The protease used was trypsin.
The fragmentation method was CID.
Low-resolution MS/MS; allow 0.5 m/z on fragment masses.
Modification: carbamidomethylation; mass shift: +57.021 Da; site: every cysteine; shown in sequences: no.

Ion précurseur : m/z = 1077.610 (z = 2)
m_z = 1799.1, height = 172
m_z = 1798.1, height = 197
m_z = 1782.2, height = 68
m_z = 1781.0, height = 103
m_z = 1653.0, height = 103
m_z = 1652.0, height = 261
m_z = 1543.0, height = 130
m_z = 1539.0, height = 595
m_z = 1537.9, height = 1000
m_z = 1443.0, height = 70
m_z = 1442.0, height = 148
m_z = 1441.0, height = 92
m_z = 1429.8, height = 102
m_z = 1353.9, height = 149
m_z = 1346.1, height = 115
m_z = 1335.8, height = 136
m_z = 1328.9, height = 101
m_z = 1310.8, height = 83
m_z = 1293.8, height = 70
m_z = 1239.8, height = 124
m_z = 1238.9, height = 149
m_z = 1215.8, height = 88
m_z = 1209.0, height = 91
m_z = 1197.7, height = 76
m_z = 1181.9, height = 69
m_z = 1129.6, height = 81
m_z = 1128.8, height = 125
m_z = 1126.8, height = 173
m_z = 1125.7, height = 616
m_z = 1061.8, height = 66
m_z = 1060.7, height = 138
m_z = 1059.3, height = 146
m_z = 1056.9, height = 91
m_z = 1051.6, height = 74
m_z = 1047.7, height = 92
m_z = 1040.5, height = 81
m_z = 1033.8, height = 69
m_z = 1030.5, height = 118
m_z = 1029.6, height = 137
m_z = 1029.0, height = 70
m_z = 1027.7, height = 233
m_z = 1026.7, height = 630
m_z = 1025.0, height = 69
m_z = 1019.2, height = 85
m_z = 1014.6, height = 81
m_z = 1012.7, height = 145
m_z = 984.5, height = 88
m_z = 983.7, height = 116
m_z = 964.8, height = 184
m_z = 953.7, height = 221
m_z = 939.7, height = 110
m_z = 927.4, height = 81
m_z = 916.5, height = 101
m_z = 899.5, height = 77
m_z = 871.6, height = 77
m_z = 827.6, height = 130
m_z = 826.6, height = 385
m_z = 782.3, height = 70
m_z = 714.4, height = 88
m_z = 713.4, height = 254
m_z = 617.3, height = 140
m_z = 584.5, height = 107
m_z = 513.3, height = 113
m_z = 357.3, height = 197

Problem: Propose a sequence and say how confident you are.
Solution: LLFENPSDIVSLIEAGVPIK, secure

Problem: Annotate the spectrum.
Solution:
y(3)	357.3
y(5)	513.3
y(6)	584.5
b(5)	617.3
y(7)	713.4
b(6)	714.4
y(8)	826.6
y(8)+i	827.6
b(8)-NH3	899.5
b(8)	916.5
y(9)	939.7
y(18)²⁺	964.8
y(10)	1026.7
y(10)+i	1027.7
b(9)	1029.6
y(11)	1125.7
y(11)+i	1126.8
b(10)	1128.8
b(10)+i	1129.6
b(11)-H2O	1197.7
y(12)	1238.9
y(12)+i	1239.8
b(12)-H2O	1310.8
b(12)	1328.9
y(13)-H2O	1335.8
y(13)	1353.9
y(14)	1441.0
b(13)	1442.0
b(13)+i	1443.0
y(15)	1537.9
y(15)+i	1539.0
y(16)	1652.0
y(16)+i	1653.0
y(17)	1781.0
y(17)+i	1782.2
b(17)	1798.1
b(17)+i	1799.1

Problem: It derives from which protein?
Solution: PTS system fructose-specific EIIB component (levE, P26380), residues 82 to 101.

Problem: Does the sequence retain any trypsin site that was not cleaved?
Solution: Zero missed sites.

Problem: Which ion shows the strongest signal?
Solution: You are looking at y(15) at m/z 1537.9, which corresponds to the last 15 residues (PSDIVSLIEAGVPIK), charge 1+.